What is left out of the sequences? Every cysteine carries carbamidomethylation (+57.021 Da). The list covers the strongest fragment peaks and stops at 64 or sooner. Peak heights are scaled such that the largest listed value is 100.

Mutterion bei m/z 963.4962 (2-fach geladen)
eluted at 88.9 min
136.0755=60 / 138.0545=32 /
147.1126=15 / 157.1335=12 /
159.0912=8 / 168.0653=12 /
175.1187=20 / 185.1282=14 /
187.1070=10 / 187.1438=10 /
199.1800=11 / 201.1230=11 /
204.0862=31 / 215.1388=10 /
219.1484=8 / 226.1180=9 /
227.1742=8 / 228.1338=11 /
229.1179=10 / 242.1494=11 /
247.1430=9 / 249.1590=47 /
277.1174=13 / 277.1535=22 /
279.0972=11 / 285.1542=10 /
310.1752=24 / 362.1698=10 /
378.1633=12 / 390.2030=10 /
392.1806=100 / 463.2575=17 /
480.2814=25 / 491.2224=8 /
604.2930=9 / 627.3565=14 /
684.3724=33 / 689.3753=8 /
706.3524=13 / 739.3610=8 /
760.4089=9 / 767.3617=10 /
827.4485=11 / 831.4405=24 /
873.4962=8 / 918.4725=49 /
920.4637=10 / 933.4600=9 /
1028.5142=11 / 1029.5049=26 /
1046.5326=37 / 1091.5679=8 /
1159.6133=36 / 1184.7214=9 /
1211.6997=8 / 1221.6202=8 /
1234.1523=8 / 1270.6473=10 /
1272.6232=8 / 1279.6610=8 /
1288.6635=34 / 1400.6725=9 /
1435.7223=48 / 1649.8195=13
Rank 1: IYDVFELQSFGFGLYK
Certainty: 0.90
Mods: none
Elemental formula: C95H132N18O25
Precursor mass error: +8.7 ppm
Matched intensity: 66%
Order taken from the database: I1-Y2, G13-L14
Assigned peaks:
mz,ion
136.0755,immonium Y
147.1126,y1
219.1484,internal-VF-CO
242.1494,internal-LQ
247.1430,internal-VF
249.1590,a2
277.1174,internal-FE
277.1535,b2
279.0972,internal-YD
310.1752,y2
362.1698,internal-DVF
378.1633,internal-YDV
390.2030,internal-FEL
392.1806,b3
463.2575,y4-NH3
480.2814,y4
627.3565,y5
684.3724,y6
739.3610,a6
767.3617,b6
831.4405,y7
918.4725,y8
1028.5142,y9-H2O
1029.5049,y9-NH3
1046.5326,y9
1159.6133,y10
1270.6473,y11-H2O
1288.6635,y11
1435.7223,y12
1649.8195,y14

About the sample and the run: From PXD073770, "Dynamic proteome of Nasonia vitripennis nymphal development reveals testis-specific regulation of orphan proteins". Organism: Nasonia vitripennis. Enzyme: trypsin. Spectra were acquired on Q Exactive HF.